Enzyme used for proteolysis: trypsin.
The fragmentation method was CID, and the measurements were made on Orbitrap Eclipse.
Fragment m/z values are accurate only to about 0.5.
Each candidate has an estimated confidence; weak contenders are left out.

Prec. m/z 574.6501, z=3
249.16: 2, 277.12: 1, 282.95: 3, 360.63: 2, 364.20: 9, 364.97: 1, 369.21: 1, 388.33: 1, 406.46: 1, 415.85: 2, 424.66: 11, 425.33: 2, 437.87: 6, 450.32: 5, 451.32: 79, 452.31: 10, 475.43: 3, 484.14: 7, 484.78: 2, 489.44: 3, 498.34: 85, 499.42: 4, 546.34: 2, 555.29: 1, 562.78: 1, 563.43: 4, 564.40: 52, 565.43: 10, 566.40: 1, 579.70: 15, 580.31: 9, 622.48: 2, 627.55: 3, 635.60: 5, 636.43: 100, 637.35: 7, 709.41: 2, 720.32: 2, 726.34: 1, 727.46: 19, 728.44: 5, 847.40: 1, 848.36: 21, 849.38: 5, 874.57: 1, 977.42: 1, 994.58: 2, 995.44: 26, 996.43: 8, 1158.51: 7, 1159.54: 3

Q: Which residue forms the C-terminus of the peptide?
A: Residue: lysine (K).

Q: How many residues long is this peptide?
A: Residue count: 9.

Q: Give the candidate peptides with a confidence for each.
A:
#1 [TMTpro]-QDGDQFYIK[TMTpro] 99%

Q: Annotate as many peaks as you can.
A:
  364.20 y3++
  424.66 b5++
  437.87 y4++
  451.32 y1
  452.31 y1 M+1
  489.44 b6-H2O++
  498.34 b6++
  546.34 y2-H2O
  564.40 y2
  565.43 y2 M+1
  579.70 b7++
  636.43 b8++
  720.32 b4
  727.46 y3
  728.44 y3 M+1
  848.36 b5
  849.38 b5 M+1
  874.57 y4
  995.44 b6
  996.43 b6 M+1
  1158.51 b7
  1159.54 b7 M+1

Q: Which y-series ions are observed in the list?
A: y1, y2, y3 and y4.

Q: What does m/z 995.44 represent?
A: At m/z 995.44 the ion is b6, which denotes the first 6 residues (QDGDQF), charge 1+.

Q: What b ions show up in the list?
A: b4, b5, b6, b7 and b8.

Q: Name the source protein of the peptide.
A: Cellular retinoic acid-binding protein 1 (CRABP1, P29762), residues 46 to 54.